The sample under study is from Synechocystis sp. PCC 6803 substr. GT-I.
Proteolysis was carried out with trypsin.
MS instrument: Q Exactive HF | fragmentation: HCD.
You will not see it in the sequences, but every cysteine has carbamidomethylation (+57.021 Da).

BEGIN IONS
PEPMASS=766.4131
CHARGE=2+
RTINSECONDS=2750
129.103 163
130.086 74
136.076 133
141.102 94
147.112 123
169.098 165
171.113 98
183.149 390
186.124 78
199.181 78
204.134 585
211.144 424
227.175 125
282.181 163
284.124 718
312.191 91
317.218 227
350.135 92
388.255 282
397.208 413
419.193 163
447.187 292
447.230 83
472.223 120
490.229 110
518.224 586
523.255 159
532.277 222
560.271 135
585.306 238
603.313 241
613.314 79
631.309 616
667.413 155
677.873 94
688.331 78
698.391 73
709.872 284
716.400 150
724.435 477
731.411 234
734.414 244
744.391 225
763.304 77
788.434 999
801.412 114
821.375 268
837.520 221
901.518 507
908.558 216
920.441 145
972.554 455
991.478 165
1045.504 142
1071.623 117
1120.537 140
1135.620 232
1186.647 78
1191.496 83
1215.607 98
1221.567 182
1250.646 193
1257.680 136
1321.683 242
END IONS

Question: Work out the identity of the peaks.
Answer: 788.434 = y8, 284.124 = int PAD, 631.309 = b6, 518.224 = int PADYA, 204.134 = y2, 901.518 = y9, 724.435 = y8-64, 972.554 = y10, 211.144 = b2, 397.208 = b4, 183.149 = a2, 447.187 = int PADY, 709.872 = y14(2+), 388.255 = y4, 734.414 = precursor-64(2+), 1321.683 = y13, 603.313 = a6, 585.306 = int PM[Oxidation]VAIG, 731.411 = y7, 1135.620 = y11, 317.218 = y3, 744.391 = b7, 532.277 = a5, 837.520 = y9-64, 908.558 = y10-64, 1250.646 = y12, 169.098 = int PA, 282.181 = b3, 129.103 = y1-18, 667.413 = y7-64, 716.400 = a7, 1045.504 = b10, 1257.680 = y13-64, 560.271 = b5, 136.076 = imm. Y, 147.112 = y1, 1071.623 = y11-64, 801.412 = b8, 1215.607 = b12, 171.113 = int IG, 677.873 = y14-64(2+), 141.102 = int PA-28, 350.135 = int ADY, 1186.647 = y12-64, 186.124 = y2-18, 130.086 = y1-17

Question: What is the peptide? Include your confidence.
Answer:
* LPADYAIGPM[Oxidation]VAIGK | firm, 99%

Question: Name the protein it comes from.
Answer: Protein DrgA (drgA, Q55233), residues 163 to 177.

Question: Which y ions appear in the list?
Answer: y1, y2, y3, y4, y7, y8, y9, y10, y11, y12, y13 and y14.